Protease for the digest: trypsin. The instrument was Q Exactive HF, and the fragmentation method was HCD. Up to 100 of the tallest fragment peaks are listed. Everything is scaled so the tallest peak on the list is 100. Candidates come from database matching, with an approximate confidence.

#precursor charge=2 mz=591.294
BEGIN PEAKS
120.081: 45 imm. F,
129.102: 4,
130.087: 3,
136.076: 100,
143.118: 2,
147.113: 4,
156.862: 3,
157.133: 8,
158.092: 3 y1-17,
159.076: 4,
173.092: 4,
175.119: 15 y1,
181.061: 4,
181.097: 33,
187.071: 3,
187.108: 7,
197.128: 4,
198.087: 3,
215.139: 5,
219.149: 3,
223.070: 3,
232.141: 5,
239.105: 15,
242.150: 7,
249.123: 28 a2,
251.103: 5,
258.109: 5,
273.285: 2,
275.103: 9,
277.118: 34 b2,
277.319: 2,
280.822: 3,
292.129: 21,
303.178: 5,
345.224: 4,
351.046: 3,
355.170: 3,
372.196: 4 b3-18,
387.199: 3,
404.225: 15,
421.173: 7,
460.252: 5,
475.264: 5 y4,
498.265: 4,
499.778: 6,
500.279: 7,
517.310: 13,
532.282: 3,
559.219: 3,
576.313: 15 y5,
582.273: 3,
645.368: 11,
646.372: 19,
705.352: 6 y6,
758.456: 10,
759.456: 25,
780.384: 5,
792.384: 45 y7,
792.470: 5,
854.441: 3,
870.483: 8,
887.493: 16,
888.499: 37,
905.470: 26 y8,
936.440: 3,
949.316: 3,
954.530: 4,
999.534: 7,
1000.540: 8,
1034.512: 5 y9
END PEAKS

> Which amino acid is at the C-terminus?
R = arginine.

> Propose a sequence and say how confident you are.
FEISETSVNR
Assignment confidence: very strong, 99%

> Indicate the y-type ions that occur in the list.
y1, y4, y5, y6, y7, y8 and y9.

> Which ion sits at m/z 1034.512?
m/z 1034.512 is identified as y9, representing the last 9 residues (EISETSVNR), charge 1+.